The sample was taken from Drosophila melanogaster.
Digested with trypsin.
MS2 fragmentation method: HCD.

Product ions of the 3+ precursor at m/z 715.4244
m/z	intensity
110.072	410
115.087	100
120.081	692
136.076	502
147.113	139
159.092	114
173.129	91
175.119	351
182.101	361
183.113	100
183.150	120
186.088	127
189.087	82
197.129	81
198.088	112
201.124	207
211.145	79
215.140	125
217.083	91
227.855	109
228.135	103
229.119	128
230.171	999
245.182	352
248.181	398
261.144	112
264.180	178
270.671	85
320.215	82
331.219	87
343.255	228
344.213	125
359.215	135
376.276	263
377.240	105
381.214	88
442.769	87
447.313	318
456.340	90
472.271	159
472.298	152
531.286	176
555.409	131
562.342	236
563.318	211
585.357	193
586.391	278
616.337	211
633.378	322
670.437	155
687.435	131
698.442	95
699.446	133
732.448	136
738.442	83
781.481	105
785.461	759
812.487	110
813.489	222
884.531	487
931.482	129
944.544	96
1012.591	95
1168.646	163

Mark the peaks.
230.171 -> intact tag; 343.255 -> b1; 376.276 -> y1; 447.313 -> y2; 456.340 -> b2; 555.409 -> b3; 562.342 -> y3; 633.378 -> y4; 670.437 -> b4; 732.448 -> y5; 785.461 -> b5; 884.531 -> b6; 1012.591 -> b7; 1168.646 -> b9-H2O

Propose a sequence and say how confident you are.
[TMT6plex]-LLVDDVQSSLLVADAK[TMT6plex] (firm, 99%)

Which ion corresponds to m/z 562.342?
Ion: y3. m/z: 562.342. Corresponds to the last 3 residues (DAK), charge 1+.

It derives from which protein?
Nucleolar protein 58 (nop5, Q9VM69), residues 79 to 94; the same sequence is also encoded elsewhere (other genes: 1).

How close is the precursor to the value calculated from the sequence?
Calculation gives m/z 715.4241, hence an error of +0.4 ppm.